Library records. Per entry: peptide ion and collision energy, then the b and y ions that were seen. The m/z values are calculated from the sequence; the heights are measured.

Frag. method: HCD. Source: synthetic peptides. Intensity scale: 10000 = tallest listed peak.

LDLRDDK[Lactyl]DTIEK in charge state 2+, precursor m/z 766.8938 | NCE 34
(147.113,4292)(y1) (229.118,1162)(b2) (276.155,4343)(y2) (389.239,1009)(y3)
(464.740,252)(b7^2+) (490.287,2500)(y4) (498.303,258)(b4) (522.254,1581)(b8^2+)
(572.778,1119)(b9^2+) (596.296,222)(y9^2+) (613.330,321)(b5) (652.838,10000)(y10^2+)
(728.357,1608)(b6) (805.430,859)(y6) (920.457,297)(y7) (928.473,757)(b7)
(1035.484,423)(y8) (1043.500,4595)(b8) (1144.548,4368)(b9) (1257.632,2035)(b10)
(1386.675,2261)(b11)

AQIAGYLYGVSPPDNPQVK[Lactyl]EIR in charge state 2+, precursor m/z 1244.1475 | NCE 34
(175.119,1770)(y1) (200.103,2886)(b2) (288.203,1322)(y2) (313.187,1487)(b3)
(384.224,443)(b4) (417.246,635)(y3) (441.246,568)(b5) (604.309,1295)(b6)
(617.362,1091)(y4) (682.862,698)(y11^2+) (716.430,612)(y5) (717.393,316)(b7)
(941.541,3254)(y7) (1055.584,6709)(y8) (1170.611,737)(y9) (1267.664,1495)(y10)
(1364.717,10000)(y11) (1451.749,7065)(y12) (1550.817,717)(y13) (1607.839,3958)(y14)
(1770.902,2375)(y15) (1771.865,2008)(b17) (1883.986,792)(y16)

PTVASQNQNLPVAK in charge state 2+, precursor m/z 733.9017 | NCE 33
(147.113,2837)(y1) (199.108,4153)(b2) (218.150,3494)(y2) (298.176,2722)(b3)
(317.218,460)(y3) (369.213,1222)(b4) (414.271,10000)(y4) (456.245,2849)(b5)
(527.355,1133)(y5) (549.799,378)(y10^2+) (641.398,1301)(y6) (698.347,444)(b7)
(769.457,807)(y7) (826.405,623)(b8) (883.500,2343)(y8) (940.448,884)(b9)
(1011.558,989)(y9) (1053.532,1521)(b10) (1098.590,3794)(y10) (1169.627,4548)(y11)
(1268.696,1924)(y12) (1369.743,1119)(y13)

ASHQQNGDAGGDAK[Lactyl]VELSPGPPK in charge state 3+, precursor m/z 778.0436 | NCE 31
(147.113,1393)(y1) (159.076,378)(b2) (171.113,383)(y3^2+) (244.166,1947)(y2)
(248.150,254)(y5^2+) (296.135,1089)(b3) (341.218,3782)(y3) (362.162,89)(b7^2+)
(398.240,1187)(y4) (419.676,1321)(b8^2+) (424.194,1467)(b4) (483.705,324)(b10^2+)
(495.293,9585)(y5) (552.253,598)(b5) (562.322,1389)(y10^2+) (569.729,237)(b12^2+)
(582.325,4590)(y6) (597.840,308)(y11^2+) (655.354,539)(y12^2+) (666.295,1278)(b6)
(695.409,2468)(y7) (705.306,1277)(b14^2+) (824.451,9087)(y8) (838.344,2488)(b8)
(909.381,1429)(b9) (919.419,317)(b18^2+) (923.520,10000)(y9) (966.402,548)(b10)
(1023.424,441)(b11) (1123.636,1578)(y10) (1131.043,331)(y22^2+) (1138.451,729)(b12)
(1194.673,958)(y11) (1209.488,2114)(b13) (1366.721,609)(y13) (1409.604,1169)(b14)
(1423.743,236)(y14)

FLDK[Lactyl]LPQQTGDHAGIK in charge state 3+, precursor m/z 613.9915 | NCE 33
(147.113,1863)(y1) (260.197,370)(y2) (261.160,2238)(b2) (317.218,749)(y3)
(376.187,568)(b3) (388.255,1203)(y4) (399.709,377)(y8^2+) (525.314,2598)(y5)
(527.767,386)(y10^2+) (572.306,313)(b9^2+) (576.294,10000)(y11^2+) (576.303,10000)(b4)
(632.836,1550)(y12^2+) (640.341,482)(y6) (689.387,2150)(b5) (697.363,2788)(y7)
(790.407,296)(y14^2+) (798.410,4780)(y8) (914.498,276)(b7) (926.469,2788)(y9)
(1054.528,588)(y10) (1151.580,8027)(y11) (1264.664,823)(y12)

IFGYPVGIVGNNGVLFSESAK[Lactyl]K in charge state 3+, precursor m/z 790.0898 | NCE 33
(147.113,1285)(y1) (261.160,4492)(b2) (318.181,4648)(b3) (347.229,4058)(y2)
(418.266,1713)(y3) (481.245,996)(b4) (505.298,2844)(y4) (634.341,1836)(y5)
(677.366,427)(b6) (721.373,7935)(y6) (734.387,1921)(b7) (847.471,1716)(b8)
(868.441,8735)(y7) (944.512,377)(y18^2+) (946.540,777)(b9) (981.525,10000)(y8)
(1003.561,569)(b10) (1080.594,889)(y9) (1117.604,276)(b11) (1137.615,1141)(y10)
(1251.658,544)(y11) (1288.668,1489)(b13) (1387.737,571)(b14) (1422.722,919)(y13)
(1521.791,290)(y14)

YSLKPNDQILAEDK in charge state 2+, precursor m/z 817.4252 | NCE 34
(147.113,1260)(y1) (251.103,1843)(b2) (262.140,2186)(y2) (391.182,700)(y3)
(462.219,1960)(y4) (473.735,288)(b8^2+) (492.282,260)(b4) (530.277,213)(b9^2+)
(571.788,595)(y10^2+) (575.304,1779)(y5) (589.334,153)(b5) (635.836,1098)(y11^2+)
(688.388,604)(y6) (692.378,212)(y12^2+) (703.377,145)(b6) (735.894,213)(y13^2+)
(816.446,556)(y7) (931.473,294)(y8) (946.463,1042)(b8) (1045.516,747)(y9)
(1059.547,690)(b9) (1142.569,10000)(y10) (1172.631,156)(b10) (1270.664,814)(y11)
(1487.738,216)(b13)

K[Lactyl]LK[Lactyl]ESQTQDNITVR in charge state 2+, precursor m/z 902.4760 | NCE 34
(175.119,3301)(y1) (274.187,587)(y2) (314.207,3474)(b2) (375.235,3232)(y3)
(488.319,789)(y4) (514.324,6543)(b3) (602.362,4763)(y5) (643.366,945)(b4)
(717.389,1830)(y6) (730.398,373)(b5) (845.448,2334)(y7) (946.495,4707)(y8)
(1074.554,2468)(y9) (1161.586,10000)(y10) (1290.628,8848)(y11) (1490.745,7236)(y12)
(1603.829,1153)(y13)